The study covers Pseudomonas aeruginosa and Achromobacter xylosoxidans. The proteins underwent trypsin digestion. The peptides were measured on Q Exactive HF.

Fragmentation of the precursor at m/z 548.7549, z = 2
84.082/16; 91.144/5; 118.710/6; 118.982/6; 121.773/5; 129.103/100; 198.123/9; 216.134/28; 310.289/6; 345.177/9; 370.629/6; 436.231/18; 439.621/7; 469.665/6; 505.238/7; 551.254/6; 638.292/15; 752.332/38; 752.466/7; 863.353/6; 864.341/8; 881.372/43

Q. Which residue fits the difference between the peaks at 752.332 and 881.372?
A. The distance between the peaks is 129.040, which fits the residue mass of glutamate (E), 129.043.

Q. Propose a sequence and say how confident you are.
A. SKENSDNFR (secure)

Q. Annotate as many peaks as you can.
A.
- 436.231: y(3)
- 551.254: y(4)
- 638.292: y(5)
- 752.332: y(6)
- 881.372: y(7)
- 505.238: y(8)²⁺
- 216.134: b(2)
- 345.177: b(3)
- 864.341: y(7)-NH3
- 198.123: b(2)-H2O
- 84.082: immonium K-NH3

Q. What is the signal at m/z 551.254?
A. m/z 551.254, ion y(4), the last 4 residues (DNFR), charge 1+.

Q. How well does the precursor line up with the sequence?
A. The error is +0.7 ppm relative to the theoretical m/z of 548.7545.